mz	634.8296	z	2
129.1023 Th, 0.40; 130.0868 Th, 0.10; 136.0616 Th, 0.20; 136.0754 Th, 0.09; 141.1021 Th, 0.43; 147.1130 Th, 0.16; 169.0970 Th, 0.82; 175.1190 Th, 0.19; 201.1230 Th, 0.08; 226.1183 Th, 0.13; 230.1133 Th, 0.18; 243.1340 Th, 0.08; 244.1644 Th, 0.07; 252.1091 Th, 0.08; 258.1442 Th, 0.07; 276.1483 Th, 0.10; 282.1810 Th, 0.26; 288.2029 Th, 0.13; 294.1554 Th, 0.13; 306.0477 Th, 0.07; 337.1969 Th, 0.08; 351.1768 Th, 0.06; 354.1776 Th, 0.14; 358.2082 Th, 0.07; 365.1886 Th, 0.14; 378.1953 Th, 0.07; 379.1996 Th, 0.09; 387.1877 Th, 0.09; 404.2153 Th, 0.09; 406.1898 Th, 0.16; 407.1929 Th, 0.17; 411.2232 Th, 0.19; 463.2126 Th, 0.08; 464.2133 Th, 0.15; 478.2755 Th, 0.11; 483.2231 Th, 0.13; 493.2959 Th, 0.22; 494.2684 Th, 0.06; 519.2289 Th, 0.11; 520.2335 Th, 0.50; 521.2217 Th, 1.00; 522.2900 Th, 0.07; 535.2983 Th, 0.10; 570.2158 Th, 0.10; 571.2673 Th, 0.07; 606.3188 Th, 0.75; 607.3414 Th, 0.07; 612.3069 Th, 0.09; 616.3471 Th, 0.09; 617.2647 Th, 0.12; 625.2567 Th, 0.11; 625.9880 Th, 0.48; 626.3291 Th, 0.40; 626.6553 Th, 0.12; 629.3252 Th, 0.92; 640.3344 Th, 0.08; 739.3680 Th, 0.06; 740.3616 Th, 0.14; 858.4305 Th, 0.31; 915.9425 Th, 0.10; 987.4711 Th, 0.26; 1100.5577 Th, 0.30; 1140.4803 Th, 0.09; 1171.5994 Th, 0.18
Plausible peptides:
1) PALETQPQQEK 99%
Modifications: none
Error: +3.0 ppm
Bond coverage: 8 of 10
From protein: Soluble lamin-associated protein of 75 kDa (FAM169A, Q9Y6X4)
Residues: 405-415
Measured neutral mass: 1267.645 Da
Residues whose order the peaks leave open: P7-Q8, Q9-E10
Assigned peaks:
  129.1023 y1-H2O
  130.0868 y1-NH3
  141.1021 a2
  147.1130 y1
  169.0970 b2
  258.1442 y2-H2O
  282.1810 b3
  354.1776 internal-QPQ
  379.1996 y6++
  387.1877 y3-NH3
  404.2153 y3
  411.2232 b4
  483.2231 internal-PQQE
  629.3252 y5
  640.3344 b6
  739.3680 y6-H2O
  740.3616 y6-NH3
  858.4305 y7
  987.4711 y8
  1100.5577 y9
  1171.5994 y10

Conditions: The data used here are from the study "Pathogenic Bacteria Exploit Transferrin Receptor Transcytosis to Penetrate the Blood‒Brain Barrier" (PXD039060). The sample was sourced from Homo sapiens. Conditions of this sample: strain: HBMEC (human brain microvascular endothelial cells). Digest: trypsin. Which instrument and fragmentation? Q Exactive HF and HCD.